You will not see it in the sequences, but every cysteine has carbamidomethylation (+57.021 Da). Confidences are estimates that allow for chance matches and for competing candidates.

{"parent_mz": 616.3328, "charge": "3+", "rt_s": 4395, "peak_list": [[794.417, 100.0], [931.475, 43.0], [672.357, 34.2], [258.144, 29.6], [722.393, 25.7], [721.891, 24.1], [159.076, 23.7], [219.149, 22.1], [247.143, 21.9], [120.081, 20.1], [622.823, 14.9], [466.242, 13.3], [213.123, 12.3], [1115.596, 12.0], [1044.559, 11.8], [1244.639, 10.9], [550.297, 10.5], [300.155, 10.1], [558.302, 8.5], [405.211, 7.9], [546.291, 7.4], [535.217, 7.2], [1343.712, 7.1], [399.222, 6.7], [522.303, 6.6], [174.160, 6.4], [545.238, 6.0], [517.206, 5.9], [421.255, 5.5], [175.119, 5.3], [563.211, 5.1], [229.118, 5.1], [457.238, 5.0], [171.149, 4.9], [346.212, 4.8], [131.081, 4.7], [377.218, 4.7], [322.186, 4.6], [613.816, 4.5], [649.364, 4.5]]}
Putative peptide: TGVFVVEALHPFEVFR
Chance of being right: 99%
Modifications: none; Error: -0.6 ppm; Matched intensity: 88%; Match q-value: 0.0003; Protein match: Glyoxalase 3 (GLX3, Q5AF03); Taxon: Candida albicans; Observed mass: 1845.977 Da
What each peak is:
  120.08 imm(F)
  131.08 a2+
  159.08 b2+
  175.12 y1+
  219.15 int. VF-CO
  229.12 int. VE
  247.14 int. VF
  258.14 b3+
  300.16 int. VEA
  322.19 y2+
  346.21 int. VFV
  377.22 a4+
  399.22 int. VVEA
  405.21 b4+
  421.26 y3+
  457.24 y7-H2O++
  466.24 y7++
  550.30 y4+
  558.30 y9++
  613.82 y10-H2O++
  622.82 y10++
  672.36 y11++
  721.89 y12++
  722.39 y12++ isotope
  794.42 y6+
  931.48 y7+
  1044.56 y8+
  1115.60 y9+
  1244.64 y10+
  1343.71 y11+

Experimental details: The origin of the sample is Candida albicans. Proteomic identification of proteins carried by extracellular vesicles isolated from 48-h biofilms of Candida albicans, used to study the vesicles' roles in caspofungin tolerance, biofilm detachment and proteolytic activity. The deposited run covers vesicles from strain SC5314. The sample: strain: SC5314; material: biofilm-derived extracellular vesicles; medium: RPMI 1640 with HEPES; time: 48 h biofilm growth. The proteins were cleaved with trypsin. MS instrument: Q Exactive HF.